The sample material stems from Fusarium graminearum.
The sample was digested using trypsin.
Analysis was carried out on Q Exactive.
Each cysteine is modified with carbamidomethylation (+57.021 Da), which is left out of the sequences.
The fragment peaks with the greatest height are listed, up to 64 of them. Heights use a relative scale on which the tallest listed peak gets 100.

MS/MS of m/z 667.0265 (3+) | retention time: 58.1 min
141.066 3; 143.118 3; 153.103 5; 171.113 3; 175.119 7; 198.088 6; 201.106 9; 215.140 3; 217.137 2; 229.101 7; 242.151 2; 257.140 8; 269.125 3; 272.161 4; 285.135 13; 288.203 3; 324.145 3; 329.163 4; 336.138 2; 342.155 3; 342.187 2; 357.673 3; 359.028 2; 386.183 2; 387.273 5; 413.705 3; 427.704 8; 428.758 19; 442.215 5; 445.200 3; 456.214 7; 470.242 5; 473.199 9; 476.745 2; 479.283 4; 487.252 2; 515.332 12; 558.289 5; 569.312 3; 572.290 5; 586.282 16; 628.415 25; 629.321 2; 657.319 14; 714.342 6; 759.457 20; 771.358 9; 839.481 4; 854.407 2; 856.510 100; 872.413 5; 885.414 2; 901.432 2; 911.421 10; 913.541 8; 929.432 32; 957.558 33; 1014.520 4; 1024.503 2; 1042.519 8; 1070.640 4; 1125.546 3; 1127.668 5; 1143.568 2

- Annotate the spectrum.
  * 143.118 = int(GI-CO)
* 171.113 = int(GI)
* 175.119 = y1
* 201.106 = int(PM-CO)
* 215.140 = int(IT)
* 229.101 = int(PM)
* 242.151 = int(LQ)
* 257.140 = a2
* 272.161 = int(TGI)
* 285.135 = b2
* 288.203 = y2
* 324.145 = b3-H2O
* 329.163 = b6^2+
* 336.138 = int(FGM)
* 342.155 = b3
* 342.187 = int(PML)
* 357.673 = b7^2+
* 386.183 = b8^2+
* 387.273 = y3
* 427.704 = b9-H2O^2+
* 428.758 = y7^2+
* 445.200 = a4
* 456.214 = b10-H2O^2+
* 470.242 = int(PMLQ)
* 473.199 = b4
* 479.283 = y8^2+
* 515.332 = y4
* 558.289 = a5
* 569.312 = int(PMLQV)
* 572.290 = b12^2+
* 586.282 = b5
* 628.415 = y5
* 629.321 = a6
* 657.319 = b6
* 714.342 = b7
* 759.457 = y6
* 771.358 = b8
* 839.481 = y7-NH3
* 854.407 = b9-H2O
* 856.510 = y7
* 872.413 = b9
* 901.432 = a10
* 911.421 = b10-H2O
* 929.432 = b10
* 957.558 = y8
* 1014.520 = a11
* 1024.503 = b11-H2O
* 1042.519 = b11
* 1070.640 = y9
* 1125.546 = b12-H2O
* 1127.668 = y10
* 1143.568 = b12

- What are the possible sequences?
  HFGMIAGGTGITPMLQVIR - 99%